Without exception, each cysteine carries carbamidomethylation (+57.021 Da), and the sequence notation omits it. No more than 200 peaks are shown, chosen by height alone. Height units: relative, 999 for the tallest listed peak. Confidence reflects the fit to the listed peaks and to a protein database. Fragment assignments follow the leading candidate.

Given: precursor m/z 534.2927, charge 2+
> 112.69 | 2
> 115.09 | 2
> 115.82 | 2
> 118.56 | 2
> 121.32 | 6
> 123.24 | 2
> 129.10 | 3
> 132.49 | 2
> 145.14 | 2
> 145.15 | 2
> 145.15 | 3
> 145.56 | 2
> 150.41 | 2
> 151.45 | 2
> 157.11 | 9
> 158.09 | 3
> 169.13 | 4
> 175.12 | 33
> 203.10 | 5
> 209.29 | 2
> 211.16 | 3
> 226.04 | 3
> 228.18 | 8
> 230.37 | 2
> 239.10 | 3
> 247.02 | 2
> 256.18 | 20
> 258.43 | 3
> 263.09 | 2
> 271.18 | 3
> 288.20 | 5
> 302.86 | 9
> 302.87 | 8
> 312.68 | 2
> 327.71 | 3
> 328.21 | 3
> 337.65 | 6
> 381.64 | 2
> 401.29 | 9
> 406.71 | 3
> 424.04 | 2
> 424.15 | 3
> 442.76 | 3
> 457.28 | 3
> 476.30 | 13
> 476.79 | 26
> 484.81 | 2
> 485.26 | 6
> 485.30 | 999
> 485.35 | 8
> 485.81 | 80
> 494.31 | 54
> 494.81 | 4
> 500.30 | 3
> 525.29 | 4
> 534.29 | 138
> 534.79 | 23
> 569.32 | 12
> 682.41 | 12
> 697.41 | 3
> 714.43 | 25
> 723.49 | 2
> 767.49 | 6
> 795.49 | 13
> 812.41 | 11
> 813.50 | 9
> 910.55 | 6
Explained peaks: {"485.30": "prec-H3PO4++", "534.29": "prec++", "485.81": "prec-H3PO4++ 13C", "175.12": "y1+", "714.43": "y6-H3PO4+", "534.79": "prec++ 13C", "256.18": "b2+", "795.49": "b7-H3PO4+", "682.41": "b6-H3PO4+", "569.32": "b5-H3PO4+", "812.41": "y6+", "401.29": "y3+", "157.11": "y1-H2O+", "813.50": "y7-H3PO4+", "228.18": "a2+", "288.20": "y2+", "525.29": "prec-H2O++", "271.18": "y2-NH3+", "158.09": "y1-NH3+", "500.30": "b4+", "406.71": "y6++"}
Peptide: RVPFS[+79.9663]LLR
Confidence in the match: very strong
Elemental formula: C46H79N14O13P
Mass error: +1.9 ppm
Explained intensity: 86%
Protein: Heat shock protein beta-1 (HSPB1, P04792)
Protein positions: 5-12
Order not shown by the fragments: R1-V2, P3-F4

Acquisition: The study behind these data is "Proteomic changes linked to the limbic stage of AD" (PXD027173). The origin of the sample is Homo sapiens. Experimental condition: material: brain tissue, entorhinal cortex; clinical group: Alzheimer's disease (Braak stage III-IV); extract: Fe(III)-IMAC phosphopeptide enrichment. Proteins were digested with trypsin. Acquired on Q Exactive HF with HCD.